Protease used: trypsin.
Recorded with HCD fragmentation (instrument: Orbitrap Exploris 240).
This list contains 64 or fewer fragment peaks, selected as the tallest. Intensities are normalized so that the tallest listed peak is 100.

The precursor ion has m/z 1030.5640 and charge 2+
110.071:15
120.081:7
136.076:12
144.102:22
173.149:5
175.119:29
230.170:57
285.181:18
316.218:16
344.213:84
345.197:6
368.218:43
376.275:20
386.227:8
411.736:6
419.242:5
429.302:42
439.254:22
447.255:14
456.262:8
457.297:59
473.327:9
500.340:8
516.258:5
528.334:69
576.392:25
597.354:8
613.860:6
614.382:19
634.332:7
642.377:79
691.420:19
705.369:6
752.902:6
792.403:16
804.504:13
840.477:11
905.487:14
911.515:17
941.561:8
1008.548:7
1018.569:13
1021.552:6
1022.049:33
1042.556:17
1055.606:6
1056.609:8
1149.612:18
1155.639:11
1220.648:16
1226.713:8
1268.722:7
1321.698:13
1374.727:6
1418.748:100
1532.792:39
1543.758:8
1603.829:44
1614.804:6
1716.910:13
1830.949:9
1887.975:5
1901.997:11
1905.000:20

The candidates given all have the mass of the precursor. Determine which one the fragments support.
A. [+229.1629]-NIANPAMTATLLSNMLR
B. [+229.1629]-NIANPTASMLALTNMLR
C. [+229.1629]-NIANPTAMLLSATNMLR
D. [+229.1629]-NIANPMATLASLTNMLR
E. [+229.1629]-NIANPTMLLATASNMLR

C, peptide [+229.1629]-NIANPTAMLLSATNMLR. Matched b and y ions: 13 for A, 16 for B, 23 for C, 16 for D and 15 for E.

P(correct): 0.99
Assignments:
m/z 175.119: y1
m/z 230.170: whole tag
m/z 316.218: a1
m/z 344.213: b1
m/z 419.242: y3
m/z 429.302: a2
m/z 457.297: b2
m/z 500.340: a3
m/z 516.258: y4-NH3
m/z 528.334: b3
m/z 614.382: a4
m/z 634.332: y5
m/z 642.377: b4
m/z 705.369: y6
m/z 792.403: y7
m/z 840.477: b6
m/z 905.487: y8
m/z 911.515: b7
m/z 1018.569: y9
m/z 1021.552: prec-H2O++
m/z 1022.049: prec-NH3++
m/z 1042.556: b8
m/z 1149.612: y10
m/z 1155.639: b9
m/z 1220.648: y11
m/z 1268.722: b10
m/z 1321.698: y12
m/z 1418.748: y13
m/z 1532.792: y14
m/z 1603.829: y15
m/z 1716.910: y16